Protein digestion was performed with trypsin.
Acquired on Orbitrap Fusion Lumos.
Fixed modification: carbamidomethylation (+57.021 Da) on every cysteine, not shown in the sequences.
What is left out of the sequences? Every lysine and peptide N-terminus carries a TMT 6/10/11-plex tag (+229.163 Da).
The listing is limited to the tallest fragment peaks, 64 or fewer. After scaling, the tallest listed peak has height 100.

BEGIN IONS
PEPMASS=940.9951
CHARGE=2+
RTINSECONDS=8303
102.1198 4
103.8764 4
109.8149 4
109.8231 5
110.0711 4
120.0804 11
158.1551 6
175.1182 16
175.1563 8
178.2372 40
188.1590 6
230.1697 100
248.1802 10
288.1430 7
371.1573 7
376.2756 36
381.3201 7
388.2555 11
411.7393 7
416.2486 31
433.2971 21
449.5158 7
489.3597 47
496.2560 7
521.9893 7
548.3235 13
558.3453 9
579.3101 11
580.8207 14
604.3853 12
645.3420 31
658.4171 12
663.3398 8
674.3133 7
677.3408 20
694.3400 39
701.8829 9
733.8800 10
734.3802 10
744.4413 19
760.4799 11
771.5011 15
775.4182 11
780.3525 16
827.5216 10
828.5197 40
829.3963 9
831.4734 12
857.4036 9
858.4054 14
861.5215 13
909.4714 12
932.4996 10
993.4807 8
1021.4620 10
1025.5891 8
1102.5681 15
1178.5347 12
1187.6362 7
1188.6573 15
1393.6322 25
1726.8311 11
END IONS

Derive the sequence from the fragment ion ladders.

The precursor at m/z 940.9951 with charge 2+ has a neutral mass of 1879.976 Da.

y ions: C-terminus first, starting mass water plus a proton (19.018):
y1 376.2756: +357.2578 = K(+229.16)
y2 489.3597: +113.0841 = L/I
y3 604.3853: +115.0256 = D
y(n) 760.4799: +156.0946 = perhaps R, or G + V (order unknown)
y(n) 861.5215: +101.0416 = T
From the last y ion to the intact peptide (MH+): 1019.46 = a stretch of undetermined residues

From the N-terminus, the b series, with one proton (1.007) as its origin:
b1 416.2486: +415.2413 = W with the terminal +229.16
b2 579.3101: +163.0615 = Y
b3 694.3400: +115.0299 = D
b4 857.4036: +163.0636 = Y
b(n) 1178.5347: +321.1311 = a stretch of undetermined residues

Joining the ladders at b 857.4036 and y 861.5215: 163.07 = Y
Joining the ladders at b 1178.5347 and y 760.4799: 57.02 = G
Joining the ladders at b 1178.5347 and y 604.3853: 99.07 = V

Spectrum assigned to WYDYYTGVDIK (calc. 1879.976 Da). Note that the steps do not separate L from I.

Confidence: high
Annotated peaks: y1 = 376.28, y2 = 489.36, y3 = 604.39, y5 = 760.48, y6 = 861.52, b1 = 416.25, b2 = 579.31, b3 = 694.34, b4 = 857.40, b7 = 1178.53, a1 = 388.26, intact tag = 230.17